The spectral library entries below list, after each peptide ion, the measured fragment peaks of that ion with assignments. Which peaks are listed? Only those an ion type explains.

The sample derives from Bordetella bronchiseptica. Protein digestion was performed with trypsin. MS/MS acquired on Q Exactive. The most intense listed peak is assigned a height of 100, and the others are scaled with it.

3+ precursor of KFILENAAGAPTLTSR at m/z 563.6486
<pre>
    101.071=4 AG-CO internal
    102.055=6 Imm-E
    120.081=13 Imm-F
    129.066=5 AG internal
    158.092=10 y1-NH3
    171.112=18 PT-CO internal
    175.119=21 y1
    181.097=10 PT-H2O internal
    187.143=4 TL-CO internal
    199.107=15 PT internal
    215.139=4 TL internal
    244.091=5 EN internal
    245.123=7 y2-NH3
    262.151=6 y2
    337.695=9 y6++
    346.168=4 y3-NH3
    357.175=4 LEN internal
    363.198=17 y3
    389.253=5 b3
    428.211=4 LENA internal
    476.283=27 y4
    502.337=5 b4
    559.318=4 y5-H2O
    577.329=36 y5
    631.377=13 b5
    656.374=10 y6-H2O
    674.382=100 y6
    727.417=5 b6-H2O
    728.401=8 b6-NH3
    745.424=25 b6
    784.427=5 y8-H2O
    799.435=5 b7-NH3
    802.441=45 y8
    816.461=25 b7
    873.474=10 y9
    944.518=14 b9
</pre>
Confidence in the match: 0.99

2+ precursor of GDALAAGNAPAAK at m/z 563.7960
<pre>
    129.102=43 y1-H2O
    130.086=17 y1-NH3
    147.113=26 y1
    173.056=20 b2
    201.123=7 y2-NH3
    216.099=19 a3
    218.150=16 y2
    226.082=8 b3-H2O
    240.134=19 APA internal
    243.109=17 AGN internal
    244.093=100 b3
    256.165=7 ALA internal
    311.171=19 APAA internal
    314.145=10 AAGN internal
    329.181=13 a4
    340.160=7 GNAP internal
    357.177=9 b4
    386.240=87 y4
    457.276=14 y5
    628.341=36 y7
    699.379=50 y8
    770.415=49 y9
</pre>
Confidence in the match: 0.99

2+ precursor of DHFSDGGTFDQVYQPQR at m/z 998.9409
<pre>
    101.071=2 Imm-Q
    110.071=14 Imm-H
    120.081=6 Imm-F
    136.076=3 Imm-Y
    175.119=13 y1
    216.098=5 GGT internal
    225.098=16 a2
    226.119=3 QP internal
    235.083=10 b2-H2O
    253.093=100 b2
    257.139=2 HF-CO internal
    285.133=5 HF internal
    303.174=2 y2
    382.147=5 b3-H2O
    383.202=5 y3-NH3
    400.160=27 b3
    400.229=33 y3
    487.194=9 b4
    511.268=2 y4-NH3
    528.288=6 y4
    584.206=2 b5-H2O
    602.216=8 b5
    659.235=2 b6
    691.346=10 y5
    716.262=3 b7
    790.413=5 y6
    799.294=2 b8-H2O
    817.304=2 b8
    918.479=14 y7
    964.376=2 b9
    990.437=2 prec-NH3++
    1033.499=4 y8
    1180.566=5 y9
    1281.611=4 y10
    1306.532=3 b12
    1338.626=4 y11
    1395.660=14 y12
    1510.683=7 y13
    1580.695=3 y14-NH3
    1597.718=17 y14
    1744.794=10 y15
</pre>
Confidence in the match: 0.99